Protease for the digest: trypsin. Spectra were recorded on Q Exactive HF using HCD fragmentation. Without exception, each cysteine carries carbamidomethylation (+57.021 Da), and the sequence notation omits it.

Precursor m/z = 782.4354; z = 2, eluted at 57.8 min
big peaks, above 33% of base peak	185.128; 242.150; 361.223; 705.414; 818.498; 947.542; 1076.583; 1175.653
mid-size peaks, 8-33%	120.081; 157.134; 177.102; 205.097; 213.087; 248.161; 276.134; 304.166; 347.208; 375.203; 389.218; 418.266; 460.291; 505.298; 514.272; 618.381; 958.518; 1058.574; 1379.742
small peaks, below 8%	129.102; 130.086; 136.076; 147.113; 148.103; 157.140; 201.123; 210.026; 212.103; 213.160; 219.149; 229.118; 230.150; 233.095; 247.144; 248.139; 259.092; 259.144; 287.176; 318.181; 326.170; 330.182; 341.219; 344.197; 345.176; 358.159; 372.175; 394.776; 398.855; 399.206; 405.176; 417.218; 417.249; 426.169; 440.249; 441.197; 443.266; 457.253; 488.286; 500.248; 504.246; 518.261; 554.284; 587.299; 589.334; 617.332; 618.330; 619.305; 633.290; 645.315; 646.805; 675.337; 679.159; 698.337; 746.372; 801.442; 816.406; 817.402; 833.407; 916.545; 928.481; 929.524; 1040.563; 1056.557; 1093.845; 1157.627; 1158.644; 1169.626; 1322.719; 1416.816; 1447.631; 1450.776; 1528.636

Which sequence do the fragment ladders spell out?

The 2+ precursor ion, m/z 782.4354, has neutral mass 1562.856 Da.

y series, read from the C-terminus, beginning at water plus a proton (19.018):
y1 147.113: +128.095 = K
y2 248.161: +101.048 = T
y4 418.266: +170.105 = maybe A + V, or G + L/I; order not shown
y5 505.298: +87.032 = S
y6 618.381: +113.083 = L/I
y7 705.414: +87.033 = S
y8 818.498: +113.084 = L/I
y9 947.542: +129.044 = E
y10 1076.583: +129.041 = E
y11 1175.653: +99.070 = V
y12 1322.719: +147.066 = F
y13 1379.742: +57.023 = G
y14 1450.776: +71.034 = A
From: last y ion; to: whole peptide (MH+); difference: 113.09 = L/I

b ladder, starting at 1.007 for a proton, read from the N-terminus:
b2 185.128: +184.121 = maybe A + L/I; order not shown
b3 242.150: +57.022 = G
b4 389.218: +147.068 = F
b5 488.286: +99.068 = V
b6 617.332: +129.046 = E
b7 746.372: +129.040 = E

What the steps support is LAGFVEELSLS[170.105 Da]TK; they leave the rest open. L is written for L/I.

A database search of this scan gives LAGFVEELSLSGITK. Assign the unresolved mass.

The gap of 170.105 is GI, calculated 170.106.
Peptide mass: 1562.856 Da (calculated).

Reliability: 99%
Ions assigned: 1076.583 y10; 1175.653 y11; 705.414 y7; 361.223 a4; 242.150 b3; 818.498 y8; 185.128 b2; 947.542 y9; 157.134 a2; 505.298 y5; 120.081 Imm-F; 1379.742 y13; 389.218 b4; 248.161 y2; 276.134 AGF internal; 375.203 AGFV internal; 618.381 y6; 418.266 y4; 460.291 a5; 205.097 GF internal; 177.102 GF-CO internal; 1058.574 y10-H2O; 304.166 GFV internal; 229.118 VE internal; 488.286 b5; 219.149 FV-CO internal; 1322.719 y12; 1450.776 y14; 247.144 FV internal; 147.113 y1; 746.372 b7; 929.524 y9-H2O; 230.150 y2-H2O; 358.159 VEE internal; 928.481 b9-H2O; 259.092 EE internal; 201.123 LS internal; 129.102 y1-H2O; 345.176 SLSG internal; 617.332 b6; 372.175 EEL internal; 589.334 a6; 130.086 y1-NH3